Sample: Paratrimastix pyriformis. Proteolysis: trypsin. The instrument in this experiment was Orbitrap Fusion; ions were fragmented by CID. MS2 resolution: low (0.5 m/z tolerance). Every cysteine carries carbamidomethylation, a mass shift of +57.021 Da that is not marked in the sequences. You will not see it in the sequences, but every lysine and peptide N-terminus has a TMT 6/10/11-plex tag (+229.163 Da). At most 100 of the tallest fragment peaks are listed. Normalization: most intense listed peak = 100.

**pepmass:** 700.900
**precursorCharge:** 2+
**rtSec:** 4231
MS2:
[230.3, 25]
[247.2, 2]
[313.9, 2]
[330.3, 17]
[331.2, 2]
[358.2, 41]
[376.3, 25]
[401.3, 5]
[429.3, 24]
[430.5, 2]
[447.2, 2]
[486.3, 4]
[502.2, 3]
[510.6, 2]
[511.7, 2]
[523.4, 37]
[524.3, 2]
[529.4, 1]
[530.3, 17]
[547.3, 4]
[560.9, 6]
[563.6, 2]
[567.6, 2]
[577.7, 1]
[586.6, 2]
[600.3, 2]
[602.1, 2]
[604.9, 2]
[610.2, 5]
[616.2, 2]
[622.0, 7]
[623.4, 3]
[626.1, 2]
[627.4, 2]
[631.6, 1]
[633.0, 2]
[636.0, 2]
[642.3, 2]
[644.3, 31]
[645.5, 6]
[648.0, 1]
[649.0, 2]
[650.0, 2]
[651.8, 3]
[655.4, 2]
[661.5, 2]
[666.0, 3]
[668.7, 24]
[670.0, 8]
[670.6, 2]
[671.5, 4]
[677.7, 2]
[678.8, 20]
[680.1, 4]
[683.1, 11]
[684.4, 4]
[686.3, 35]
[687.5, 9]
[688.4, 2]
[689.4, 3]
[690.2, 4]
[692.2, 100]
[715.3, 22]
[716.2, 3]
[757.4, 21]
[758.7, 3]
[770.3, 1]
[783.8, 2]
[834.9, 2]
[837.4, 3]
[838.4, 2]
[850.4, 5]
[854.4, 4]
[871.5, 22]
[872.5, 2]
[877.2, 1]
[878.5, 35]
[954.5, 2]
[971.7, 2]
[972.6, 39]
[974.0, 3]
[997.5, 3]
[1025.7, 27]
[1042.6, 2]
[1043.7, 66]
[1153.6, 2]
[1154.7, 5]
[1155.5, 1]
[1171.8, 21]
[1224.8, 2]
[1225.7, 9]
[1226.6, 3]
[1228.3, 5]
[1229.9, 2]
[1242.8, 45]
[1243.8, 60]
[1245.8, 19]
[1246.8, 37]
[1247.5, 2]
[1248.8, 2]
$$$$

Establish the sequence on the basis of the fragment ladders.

Charge 2+ and m/z 700.900 put the neutral mass of the precursor at 1399.785 Da.

From a start of water plus a proton (19.018), the y ions read from the C-terminal end:
y1 376.3: +357.3 = K(+229.16)
y2 523.4: +147.1 = F
y3 686.3: +162.9 = Y
y4 757.4: +71.1 = A
y5 871.5: +114.1 = N
y6 972.6: +101.1 = T
y7 1043.7: +71.1 = A
Final y -> MH+: 357.1 = Q with the terminal +229.16

The b-ion series, read from the N-terminus, with a start of 1.007 (one proton):
b1 358.2: +357.2 = Q with the terminal +229.16
b2 429.3: +71.1 = A
b3 530.3: +101.0 = T
b4 644.3: +114.0 = N
b5 715.3: +71.0 = A
b6 878.5: +163.2 = Y
From the final b ion to the full peptide (MH+, water subtracted): 504.3 = a gap, perhaps F + K(+229.16), or K(+229.16) + M(+15.99)

The peptide in the match is QATNAYFK, at 1399.787 Da by calculation.

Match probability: 0.99
Peak annotations:
692.2 precursor-H2O(2+)
1043.7 y7
358.2 b1
972.6 y6
523.4 y2
878.5 b6
686.3 y3
644.3 b4
1025.7 b7 or y7-H2O
376.3 y1
429.3 b2
871.5 y5
715.3 b5
757.4 y4
330.3 a1
530.3 b3
687.5 y3 iso1
850.4 a6
401.3 a2
854.4 y5-NH3
997.5 a7
716.2 b5 iso1
524.3 y2 iso1
954.5 y6-H2O
430.5 b2 iso1
872.5 y5 iso1